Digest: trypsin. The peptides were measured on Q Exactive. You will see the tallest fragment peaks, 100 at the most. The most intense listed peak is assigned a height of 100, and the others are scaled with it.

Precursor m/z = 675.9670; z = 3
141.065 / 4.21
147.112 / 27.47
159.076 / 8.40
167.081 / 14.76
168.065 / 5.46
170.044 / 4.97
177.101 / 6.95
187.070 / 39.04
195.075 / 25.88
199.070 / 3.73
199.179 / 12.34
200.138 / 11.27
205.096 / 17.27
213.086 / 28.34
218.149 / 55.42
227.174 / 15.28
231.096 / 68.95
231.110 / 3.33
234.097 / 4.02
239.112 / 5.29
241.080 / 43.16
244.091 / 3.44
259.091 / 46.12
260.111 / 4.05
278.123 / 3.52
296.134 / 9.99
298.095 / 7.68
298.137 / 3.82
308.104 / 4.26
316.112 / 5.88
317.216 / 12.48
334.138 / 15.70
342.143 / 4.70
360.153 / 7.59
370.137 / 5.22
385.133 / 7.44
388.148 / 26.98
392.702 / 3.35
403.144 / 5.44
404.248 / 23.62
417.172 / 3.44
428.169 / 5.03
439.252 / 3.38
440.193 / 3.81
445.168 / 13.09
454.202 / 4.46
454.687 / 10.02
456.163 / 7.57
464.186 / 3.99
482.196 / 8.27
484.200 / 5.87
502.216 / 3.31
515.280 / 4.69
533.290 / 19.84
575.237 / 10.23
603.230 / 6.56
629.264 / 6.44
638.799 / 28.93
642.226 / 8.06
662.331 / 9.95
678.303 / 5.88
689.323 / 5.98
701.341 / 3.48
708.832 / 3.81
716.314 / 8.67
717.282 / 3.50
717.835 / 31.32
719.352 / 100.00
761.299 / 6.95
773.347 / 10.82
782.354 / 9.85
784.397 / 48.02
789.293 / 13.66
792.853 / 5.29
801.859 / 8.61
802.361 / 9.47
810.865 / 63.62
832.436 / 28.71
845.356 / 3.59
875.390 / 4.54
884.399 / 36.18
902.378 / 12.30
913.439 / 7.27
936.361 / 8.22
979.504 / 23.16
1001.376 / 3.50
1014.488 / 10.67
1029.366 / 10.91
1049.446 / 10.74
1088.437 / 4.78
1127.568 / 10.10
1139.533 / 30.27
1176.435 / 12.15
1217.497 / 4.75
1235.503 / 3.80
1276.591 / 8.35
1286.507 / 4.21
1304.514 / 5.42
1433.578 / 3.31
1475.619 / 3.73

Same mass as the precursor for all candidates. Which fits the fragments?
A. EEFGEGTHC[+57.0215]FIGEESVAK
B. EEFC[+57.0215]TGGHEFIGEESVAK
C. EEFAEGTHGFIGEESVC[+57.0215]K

A - EEFGEGTHC[+57.0215]FIGEESVAK. b and y ion matches: 18 for A, 12 for B and 4 for C.

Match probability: 99%
Peak annotations: 147.112 is y1, 218.149 is y2, 317.216 is y3, 404.248 is y4, 533.290 is y5, 662.331 is y6, 719.352 is y7, 832.436 is y8, 979.504 is y9, 1139.533 is y10, 1276.591 is y11, 638.799 is y11++, 689.323 is y12++, 717.835 is y13++, 782.354 is y14++, 810.865 is y15++, 884.399 is y16++, 259.091 is b2, 200.138 is y2-H2O, 515.280 is y5-H2O, 701.341 is y7-H2O, 708.832 is y13-H2O++, 773.347 is y14-H2O++, 801.859 is y15-H2O++, 875.390 is y16-H2O++, 241.080 is b2-H2O, 388.148 is b3-H2O, 445.168 is b4-H2O, 1029.366 is b9-H2O, 1176.435 is b10-H2O, 231.096 is a2, 141.065 is int GT-H2O, 159.076 is int GT, 177.101 is int FG-CO, 187.070 is int GE, 205.096 is int FG, 239.112 is int TH, 244.091 is int GEG, 278.123 is int GTH-H2O, 296.134 is int GTH, 298.095 is int HC[+57.0215], 308.104 is int C[+57.0215]F, 316.112 is int GEE, 334.138 is int EFG, 403.144 is int GEES, 456.163 is int GTHC[+57.0215], 802.361 is y15-H2O++ isotope